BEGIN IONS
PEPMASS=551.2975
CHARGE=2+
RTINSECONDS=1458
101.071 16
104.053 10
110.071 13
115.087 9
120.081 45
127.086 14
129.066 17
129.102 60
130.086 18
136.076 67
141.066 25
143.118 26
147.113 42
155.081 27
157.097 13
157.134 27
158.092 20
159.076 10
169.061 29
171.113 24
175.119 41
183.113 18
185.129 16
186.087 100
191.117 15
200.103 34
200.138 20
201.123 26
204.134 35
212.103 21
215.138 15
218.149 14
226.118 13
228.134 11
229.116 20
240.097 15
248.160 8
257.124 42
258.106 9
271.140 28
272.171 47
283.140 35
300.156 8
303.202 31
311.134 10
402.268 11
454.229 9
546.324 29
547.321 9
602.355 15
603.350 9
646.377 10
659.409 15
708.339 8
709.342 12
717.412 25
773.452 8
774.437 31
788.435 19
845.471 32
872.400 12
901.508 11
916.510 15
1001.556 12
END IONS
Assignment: ANAADLGSVVGK
ID confidence: 99%
Chemical formula: C46H80N14O17
Calculated mass: 1100.5826 Da
Precursor mass error: -1.9 ppm
Explained intensity: 39%
Cleavages seen: 9 of 11
Protein match: Uncharacterized protein (PCOR1329_LOCUS74952, A0ABN9XAS9)
Precursor neutral mass: 1100.580 Da
Residues whose order the peaks leave open: A1-N2, G7-S8
Labelled peaks: 186.087: b2, 129.102: y1-18, 257.124: b3, 147.113: y1, 204.134: y2, 845.471: y9, 303.202: y3, 774.437: y8, 546.324: y6, 169.061: b2-17, 158.092: a2, 130.086: y1-17, 916.510: y10, 659.409: y7, 240.097: b3-17, 402.268: y4, 311.134: b4-17, 258.106: internal-AAD, 300.156: internal-ADL

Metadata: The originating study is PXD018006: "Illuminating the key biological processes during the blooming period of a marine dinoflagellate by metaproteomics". Derived from Prorocentrum donghaiense. Sample conditions: material: cells (field phytoplankton); setting: coastal sea, dinoflagellate bloom area; extract: tryptic peptides, high-pH reversed-phase fraction. The digest was prepared with trypsin. Measured on Q Exactive HF (HCD).